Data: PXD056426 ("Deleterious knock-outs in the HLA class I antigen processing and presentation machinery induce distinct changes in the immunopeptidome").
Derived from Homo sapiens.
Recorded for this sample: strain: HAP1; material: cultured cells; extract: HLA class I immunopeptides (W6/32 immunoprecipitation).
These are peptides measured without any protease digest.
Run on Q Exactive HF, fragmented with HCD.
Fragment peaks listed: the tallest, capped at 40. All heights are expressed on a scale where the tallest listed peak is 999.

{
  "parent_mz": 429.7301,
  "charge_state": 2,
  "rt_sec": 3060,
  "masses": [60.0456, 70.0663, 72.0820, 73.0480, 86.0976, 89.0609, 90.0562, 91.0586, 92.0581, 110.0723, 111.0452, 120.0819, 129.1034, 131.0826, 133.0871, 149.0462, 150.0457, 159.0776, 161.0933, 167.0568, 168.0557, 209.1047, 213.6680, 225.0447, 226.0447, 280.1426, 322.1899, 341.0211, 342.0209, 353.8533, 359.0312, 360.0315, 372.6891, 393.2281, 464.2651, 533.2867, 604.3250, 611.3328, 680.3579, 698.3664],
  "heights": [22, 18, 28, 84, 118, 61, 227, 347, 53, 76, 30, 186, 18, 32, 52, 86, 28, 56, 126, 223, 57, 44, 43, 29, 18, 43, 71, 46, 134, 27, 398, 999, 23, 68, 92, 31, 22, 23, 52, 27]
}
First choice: LAHAAFSAA
How sure: 99%
Close rivals: nothing close
Formula: C39H59N11O11
Precursor mass error: +7.1 ppm
Explained intensity: 27%
Bonds covered: 6 of 8
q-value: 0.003
Protein match: ER membrane protein complex subunit 5 (MMGT1, Q8N4V1)
Residues: 17-25
Species: Homo sapiens
Marked peaks: {"90.0562": "y1", "161.0933": "y2", "322.1899": "b3", "393.2281": "b4", "464.2651": "b5", "611.3328": "b6", "698.3664": "b7", "680.3579": "b7-H2O", "280.1426": "internal AHA", "60.0456": "imm S", "86.0976": "imm L/I", "110.0723": "imm H", "120.0819": "imm F"}